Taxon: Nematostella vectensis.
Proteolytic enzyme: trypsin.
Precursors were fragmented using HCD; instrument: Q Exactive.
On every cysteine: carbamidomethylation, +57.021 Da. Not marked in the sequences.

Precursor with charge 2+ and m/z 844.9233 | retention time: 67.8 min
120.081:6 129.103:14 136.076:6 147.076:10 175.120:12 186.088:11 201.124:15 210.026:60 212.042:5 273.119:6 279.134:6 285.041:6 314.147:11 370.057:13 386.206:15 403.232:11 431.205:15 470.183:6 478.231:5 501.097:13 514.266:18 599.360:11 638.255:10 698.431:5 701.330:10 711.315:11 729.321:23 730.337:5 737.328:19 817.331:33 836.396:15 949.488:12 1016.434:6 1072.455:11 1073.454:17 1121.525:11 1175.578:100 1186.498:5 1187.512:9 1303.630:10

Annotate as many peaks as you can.
y(1) +R 175.120
y(4) +SSE 478.231
y(5) +C 638.255
y(6) +V 737.328
y(7) +V 836.396
y(8) +L 949.488
y(10) +PE 1175.578
y(11) +Q 1303.630
b(2) +LS 201.124
b(4) +GQ 386.206
b(5) +Q 514.266
int(SGQ) 273.119
int(GQQ) 314.147

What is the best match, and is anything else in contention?
LSGQQPELVVCSSER (0.99)

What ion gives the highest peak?
m/z 1175.578 is y(10): the last 10 residues (PELVVCSSER), charge 1+.

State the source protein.
Uncharacterized protein (NEMVEDRAFT_v1g240466, A7RT03), residues 566 to 580.